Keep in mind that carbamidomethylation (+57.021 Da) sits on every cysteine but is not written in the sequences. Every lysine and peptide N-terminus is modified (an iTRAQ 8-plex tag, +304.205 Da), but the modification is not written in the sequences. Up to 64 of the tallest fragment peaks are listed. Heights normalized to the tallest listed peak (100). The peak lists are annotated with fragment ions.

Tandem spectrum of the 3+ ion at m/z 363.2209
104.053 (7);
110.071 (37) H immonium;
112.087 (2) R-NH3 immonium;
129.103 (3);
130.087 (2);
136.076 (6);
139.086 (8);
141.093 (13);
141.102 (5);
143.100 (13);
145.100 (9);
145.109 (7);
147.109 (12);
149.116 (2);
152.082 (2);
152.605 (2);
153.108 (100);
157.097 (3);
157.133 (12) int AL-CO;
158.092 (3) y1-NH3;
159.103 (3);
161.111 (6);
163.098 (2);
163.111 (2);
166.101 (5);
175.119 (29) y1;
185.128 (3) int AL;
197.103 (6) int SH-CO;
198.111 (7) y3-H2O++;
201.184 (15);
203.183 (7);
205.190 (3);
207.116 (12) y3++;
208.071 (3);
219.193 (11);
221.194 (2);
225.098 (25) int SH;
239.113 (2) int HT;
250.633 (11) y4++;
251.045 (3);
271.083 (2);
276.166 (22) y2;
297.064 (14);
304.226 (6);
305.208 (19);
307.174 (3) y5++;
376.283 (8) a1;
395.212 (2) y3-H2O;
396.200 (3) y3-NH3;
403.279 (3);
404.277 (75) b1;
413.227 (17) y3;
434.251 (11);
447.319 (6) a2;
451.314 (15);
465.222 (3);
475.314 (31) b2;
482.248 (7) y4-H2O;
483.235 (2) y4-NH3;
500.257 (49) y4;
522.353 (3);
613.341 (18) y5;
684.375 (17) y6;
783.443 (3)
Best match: VALSHTR
Conf.: high
PTMs: only the fixed ones | Elemental formula: C40[13C]7H82N15[15N]O13 | Calculated monoisotopic mass: 1086.6452 Da | Error: -4.0 ppm | Intensity explained: 55% | Cleavages seen: 6 of 6 | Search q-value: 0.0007 | Observed mass: 1086.641 Da | Order taken from the database: none

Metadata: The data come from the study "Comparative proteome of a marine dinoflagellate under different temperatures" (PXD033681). The sample was prepared from Prorocentrum donghaiense. Peptides were produced with trypsin as the protease. Spectra from Q Exactive, fragmentation method HCD.